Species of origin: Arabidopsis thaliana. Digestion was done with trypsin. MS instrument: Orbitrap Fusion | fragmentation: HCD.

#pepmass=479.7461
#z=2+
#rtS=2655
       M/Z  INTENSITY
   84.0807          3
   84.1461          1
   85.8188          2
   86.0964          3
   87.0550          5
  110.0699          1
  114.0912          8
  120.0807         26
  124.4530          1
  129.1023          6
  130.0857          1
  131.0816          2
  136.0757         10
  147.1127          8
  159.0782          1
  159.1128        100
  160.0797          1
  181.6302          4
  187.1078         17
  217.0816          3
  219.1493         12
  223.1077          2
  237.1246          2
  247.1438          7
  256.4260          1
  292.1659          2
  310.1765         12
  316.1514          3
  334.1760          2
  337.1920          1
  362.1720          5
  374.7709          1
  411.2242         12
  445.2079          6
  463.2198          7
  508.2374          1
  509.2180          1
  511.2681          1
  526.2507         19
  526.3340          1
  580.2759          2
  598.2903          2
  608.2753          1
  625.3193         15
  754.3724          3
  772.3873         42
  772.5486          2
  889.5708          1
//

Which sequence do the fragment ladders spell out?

Precursor m/z 479.7461 at 2+ works out to 957.478 Da neutral mass.

With water plus a proton (19.018) as the starting point, the y ladder from the C-terminus reads:
y1 147.1127: +128.0949 = K
y2 310.1765: +163.0638 = Y
y3 411.2242: +101.0477 = T
y4 526.2507: +115.0265 = D
y5 625.3193: +99.0686 = V
y6 772.3873: +147.0680 = F
From the last y ion to the intact peptide (MH+): 186.10 = a gap that fits W, or S + V (order open)

b fragments, read from the N-terminus, starting with one proton (1.007):
b2 187.1078: +186.1005 = a gap that fits S + V (order open)
b3 334.1760: +147.0682 = F

What the steps support is <186.1005>FVDTYK; they leave the rest open.

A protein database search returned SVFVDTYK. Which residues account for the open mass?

- SV: calculated 186.100, observed 186.1005
Its calculated mass is 957.481 Da, and the precursor gives 957.478.

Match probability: 0.99
Identified fragments:
m/z 84.08: K-NH3 immonium
m/z 120.08: F immonium
m/z 129.10: y1-H2O
m/z 130.09: y1-NH3
m/z 136.08: Y immonium
m/z 147.11: y1
m/z 159.11: a2
m/z 187.11: b2
m/z 217.08: internal DT
m/z 219.15: internal VF-CO
m/z 247.14: internal VF
m/z 292.17: y2-H2O
m/z 310.18: y2
m/z 316.15: internal VDT
m/z 334.18: b3
m/z 362.17: internal FVD
m/z 411.22: y3
m/z 463.22: internal FVDT
m/z 508.24: y4-H2O
m/z 526.25: y4
m/z 625.32: y5
m/z 754.37: y6-H2O
m/z 772.39: y6